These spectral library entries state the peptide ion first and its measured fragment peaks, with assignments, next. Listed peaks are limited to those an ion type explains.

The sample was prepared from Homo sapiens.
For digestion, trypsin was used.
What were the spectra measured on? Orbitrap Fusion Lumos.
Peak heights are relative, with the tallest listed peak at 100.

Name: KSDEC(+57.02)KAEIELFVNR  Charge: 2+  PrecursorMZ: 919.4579
175.118 20 y1
289.130 16 int(C(+57.02)K)
331.160 22 b3
388.229 15 y3
535.295 28 y4
648.387 23 y5
748.324 19 b6
777.424 20 y6
823.899 13 b14-NH3(2+)
890.511 47 y7
910.463 16 precursor-H2O(2+)
910.944 24 precursor-NH3(2+)
1019.548 43 y8
1061.481 13 b9
1090.591 100 y9
1218.675 38 y10
1378.705 36 y11
Match confidence: 0.99